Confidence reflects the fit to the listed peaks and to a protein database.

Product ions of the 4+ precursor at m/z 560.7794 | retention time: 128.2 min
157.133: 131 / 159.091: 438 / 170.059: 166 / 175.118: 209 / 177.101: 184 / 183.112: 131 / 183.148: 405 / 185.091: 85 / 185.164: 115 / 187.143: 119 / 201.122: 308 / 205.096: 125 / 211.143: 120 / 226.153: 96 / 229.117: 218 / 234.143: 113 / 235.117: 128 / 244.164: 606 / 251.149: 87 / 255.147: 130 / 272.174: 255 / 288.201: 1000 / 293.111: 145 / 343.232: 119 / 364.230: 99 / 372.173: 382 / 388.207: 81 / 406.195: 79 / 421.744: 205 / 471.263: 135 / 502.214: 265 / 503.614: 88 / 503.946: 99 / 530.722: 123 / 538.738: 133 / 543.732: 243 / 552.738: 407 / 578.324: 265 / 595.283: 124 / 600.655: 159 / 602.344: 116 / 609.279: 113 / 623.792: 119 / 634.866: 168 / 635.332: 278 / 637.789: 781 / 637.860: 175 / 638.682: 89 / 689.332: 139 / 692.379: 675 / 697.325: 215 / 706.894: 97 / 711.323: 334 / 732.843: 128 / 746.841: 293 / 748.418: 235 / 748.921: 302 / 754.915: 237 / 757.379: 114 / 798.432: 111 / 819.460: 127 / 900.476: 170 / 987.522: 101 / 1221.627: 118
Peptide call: RREGEDMETIGFALYEVPK
Conf.: confident, 99%
Modifications: none
Molecular formula: C98H154N26O32S
Theoretical neutral mass: 2239.0943 Da
Precursor mass error: -2.6 ppm
Bonds covered: 10 of 18
Precursor neutral mass: 2239.088 Da
Stretches of unproven order: R1-D6, M7-E8, Y15-E16, P18-K19
Peak annotations: 226.153 (y2-H2O), 244.164 (y2), 343.232 (y3), 372.173 (b6++), 406.195 (int(LYE)), 502.214 (b8++), 543.732 (b9-H2O++), 552.738 (b9++), 609.279 (b10++), 635.332 (y5), 637.789 (b11++), 711.323 (b12++), 746.841 (b13++), 748.418 (y6), 819.460 (y7)

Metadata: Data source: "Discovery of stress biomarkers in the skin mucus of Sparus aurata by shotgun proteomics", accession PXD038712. Sample source (organism): Sparus aurata. The sample: material: skin mucus; treatment: hypoxia. Proteolysis: trypsin. Instrument | Q Exactive.